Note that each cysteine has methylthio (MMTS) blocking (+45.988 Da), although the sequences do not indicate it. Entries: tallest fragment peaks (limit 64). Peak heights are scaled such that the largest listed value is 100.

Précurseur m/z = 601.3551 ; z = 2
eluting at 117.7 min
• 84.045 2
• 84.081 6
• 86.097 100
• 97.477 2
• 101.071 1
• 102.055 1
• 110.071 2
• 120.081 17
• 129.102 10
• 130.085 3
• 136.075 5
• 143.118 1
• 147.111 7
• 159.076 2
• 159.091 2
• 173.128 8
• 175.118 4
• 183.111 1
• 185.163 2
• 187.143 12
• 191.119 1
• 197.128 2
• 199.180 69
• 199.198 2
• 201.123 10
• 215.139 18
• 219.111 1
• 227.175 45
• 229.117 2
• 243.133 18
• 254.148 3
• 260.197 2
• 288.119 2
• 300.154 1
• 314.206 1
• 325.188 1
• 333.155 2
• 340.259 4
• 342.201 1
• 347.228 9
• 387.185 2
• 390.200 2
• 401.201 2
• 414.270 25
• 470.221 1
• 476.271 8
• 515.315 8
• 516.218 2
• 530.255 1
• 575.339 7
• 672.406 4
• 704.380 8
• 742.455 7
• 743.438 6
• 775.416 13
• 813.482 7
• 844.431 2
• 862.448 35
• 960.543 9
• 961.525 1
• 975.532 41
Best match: LLLSAEVESLK
Confidence: 0.99
PTMs: none
Calculated monoisotopic mass: 1200.6966 Da
Mass error: -0.8 ppm
Share of listed intensity explained: 70%
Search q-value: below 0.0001
Organism: Saccharomyces cerevisiae
Residues whose order the peaks leave open: none
Ions assigned: 84.045 immonium E-H2O; 84.081 immonium K-NH3; 86.097 immonium L/I; 102.055 immonium E; 129.102 y1-H2O; 130.085 y1-NH3; 147.111 y1; 159.076 int. SA; 173.128 int. LS-CO; 183.111 int. LS-H2O; 199.180 a2; 201.123 int. LS; 227.175 b2; 229.117 int. EV; 260.197 y2; 288.119 int. SAE; 300.154 int. AEV; 314.206 int. LLS; 340.259 b3; 347.228 y3; 387.185 int. SAEV; 401.201 int. LSAE; 476.271 y4; 575.339 y5; 704.380 y6; 775.416 y7; 844.431 y8-H2O; 862.448 y8; 975.532 y9

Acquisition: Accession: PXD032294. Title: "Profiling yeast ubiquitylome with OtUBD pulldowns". Organism of origin: Saccharomyces cerevisiae. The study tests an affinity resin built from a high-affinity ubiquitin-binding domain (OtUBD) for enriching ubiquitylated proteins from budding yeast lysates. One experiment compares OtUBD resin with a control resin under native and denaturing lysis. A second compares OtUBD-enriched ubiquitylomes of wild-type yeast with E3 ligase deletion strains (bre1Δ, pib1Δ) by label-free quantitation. Sample details: material: whole cell lysate, affinity pulldown eluate; medium: YPD; time: mid-exponential phase. Protein digestion was performed with trypsin. Note that the instrument was Q Exactive.